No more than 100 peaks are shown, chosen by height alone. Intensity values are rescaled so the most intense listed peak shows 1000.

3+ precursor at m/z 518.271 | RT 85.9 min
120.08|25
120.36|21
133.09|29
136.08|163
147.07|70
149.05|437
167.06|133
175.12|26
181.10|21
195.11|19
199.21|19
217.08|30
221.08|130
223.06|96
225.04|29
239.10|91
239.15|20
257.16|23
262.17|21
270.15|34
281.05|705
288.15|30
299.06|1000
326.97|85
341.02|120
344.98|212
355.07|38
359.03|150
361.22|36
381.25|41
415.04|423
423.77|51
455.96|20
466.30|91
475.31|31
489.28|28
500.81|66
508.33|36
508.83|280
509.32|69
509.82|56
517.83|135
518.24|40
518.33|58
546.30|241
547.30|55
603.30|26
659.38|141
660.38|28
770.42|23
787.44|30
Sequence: SSLSEVYQIGQSVR
Estimated probability: 0.99
PTMs: none | Matched intensity: 15%
Explained peaks: y5 546.30, immonium Y 136.08, y6 659.38, y5+i 547.30, y3 361.22, b3-H2O 270.15, b3 288.15, y7 787.44, y4 489.28, y1 175.12, b6 603.30, y7-NH3 770.42, y2-NH3 257.16

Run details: Sample details: organism: Nicotiana benthamiana. The peptides result from digestion with trypsin. Instrument: Orbitrap Exploris 480, HCD.